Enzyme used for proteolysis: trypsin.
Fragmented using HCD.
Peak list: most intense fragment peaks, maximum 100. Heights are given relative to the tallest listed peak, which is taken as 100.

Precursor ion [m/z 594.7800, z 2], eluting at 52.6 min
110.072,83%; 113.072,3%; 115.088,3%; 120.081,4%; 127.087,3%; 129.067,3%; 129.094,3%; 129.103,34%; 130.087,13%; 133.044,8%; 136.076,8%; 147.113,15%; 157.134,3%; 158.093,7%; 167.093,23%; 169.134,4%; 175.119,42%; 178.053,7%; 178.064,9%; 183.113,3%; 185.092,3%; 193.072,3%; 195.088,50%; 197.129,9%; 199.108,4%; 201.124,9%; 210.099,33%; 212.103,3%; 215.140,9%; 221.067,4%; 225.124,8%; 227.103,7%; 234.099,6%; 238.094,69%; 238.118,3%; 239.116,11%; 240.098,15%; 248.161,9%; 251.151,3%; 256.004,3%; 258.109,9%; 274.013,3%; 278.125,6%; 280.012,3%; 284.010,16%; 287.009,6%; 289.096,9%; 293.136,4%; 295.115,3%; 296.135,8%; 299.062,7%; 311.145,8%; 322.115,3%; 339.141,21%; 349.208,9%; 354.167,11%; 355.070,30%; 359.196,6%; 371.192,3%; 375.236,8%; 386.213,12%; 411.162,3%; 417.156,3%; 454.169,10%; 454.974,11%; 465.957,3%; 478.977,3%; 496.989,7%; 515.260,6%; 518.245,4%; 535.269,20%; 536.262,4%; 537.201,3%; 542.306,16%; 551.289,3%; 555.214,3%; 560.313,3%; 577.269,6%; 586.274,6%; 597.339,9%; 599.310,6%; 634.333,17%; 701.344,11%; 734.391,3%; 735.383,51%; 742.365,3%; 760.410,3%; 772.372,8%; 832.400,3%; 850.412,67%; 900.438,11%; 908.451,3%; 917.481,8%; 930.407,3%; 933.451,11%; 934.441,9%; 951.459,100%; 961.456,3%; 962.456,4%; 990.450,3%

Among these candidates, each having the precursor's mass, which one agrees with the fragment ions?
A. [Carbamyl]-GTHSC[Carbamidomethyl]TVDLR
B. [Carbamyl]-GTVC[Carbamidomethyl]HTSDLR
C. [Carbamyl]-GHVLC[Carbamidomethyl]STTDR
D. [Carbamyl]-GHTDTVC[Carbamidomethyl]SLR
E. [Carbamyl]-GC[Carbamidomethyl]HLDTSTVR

Selected: D, [Carbamyl]-GHTDTVC[Carbamidomethyl]SLR. Number of matched b and y ions: 3 for A, 1 for B, 3 for C, 11 for D and 2 for E.

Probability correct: 90%
Ion assignments:
175.119 y1
375.236 y3
535.269 y4
634.333 y5
735.383 y6
850.412 y7
951.459 y8
238.094 b2
339.141 b3
454.169 b4
555.214 b5
158.093 y1-NH3
518.245 y4-NH3
832.400 y7-H2O
933.451 y8-H2O
537.201 b5-H2O
210.099 a2
311.145 a3
183.113 int TV-H2O
201.124 int TV
239.116 int HT
110.072 imm(H)
133.044 imm(C(cam))